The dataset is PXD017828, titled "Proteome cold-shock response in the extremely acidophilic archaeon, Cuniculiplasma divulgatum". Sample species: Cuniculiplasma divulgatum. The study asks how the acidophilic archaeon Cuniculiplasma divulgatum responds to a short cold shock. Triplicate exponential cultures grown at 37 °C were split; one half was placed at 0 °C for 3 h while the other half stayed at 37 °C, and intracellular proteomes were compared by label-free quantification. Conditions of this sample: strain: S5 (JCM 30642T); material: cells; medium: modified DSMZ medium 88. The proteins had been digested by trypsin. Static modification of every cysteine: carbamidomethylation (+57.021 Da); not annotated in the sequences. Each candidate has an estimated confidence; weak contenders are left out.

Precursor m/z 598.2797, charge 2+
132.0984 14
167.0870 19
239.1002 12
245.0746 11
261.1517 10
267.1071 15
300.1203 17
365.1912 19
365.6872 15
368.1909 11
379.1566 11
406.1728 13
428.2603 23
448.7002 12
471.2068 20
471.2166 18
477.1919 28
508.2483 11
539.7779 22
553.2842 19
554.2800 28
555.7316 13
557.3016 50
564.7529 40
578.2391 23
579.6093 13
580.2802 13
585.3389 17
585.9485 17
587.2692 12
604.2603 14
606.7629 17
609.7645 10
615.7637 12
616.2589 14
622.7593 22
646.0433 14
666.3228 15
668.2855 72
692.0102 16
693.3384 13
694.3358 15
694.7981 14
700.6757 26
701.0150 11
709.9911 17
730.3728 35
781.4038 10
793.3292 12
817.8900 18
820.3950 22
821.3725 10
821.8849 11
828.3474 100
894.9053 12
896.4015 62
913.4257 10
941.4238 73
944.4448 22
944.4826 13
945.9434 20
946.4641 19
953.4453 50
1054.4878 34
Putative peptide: NQGDFELMNK (0.90)
Formula: C50H78N14O18S
Precursor mass error: +9.1 ppm
Share of listed intensity explained: 9%
Bonds covered: 4 of 9
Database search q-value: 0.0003
Precursor neutral mass: 1194.545 Da
Residues the ladder does not order: N1-Q2, F5-M8, N9-K10
Identified fragments:
261.1517 → y2+
781.4038 → y6+
896.4015 → y7+
953.4453 → y8+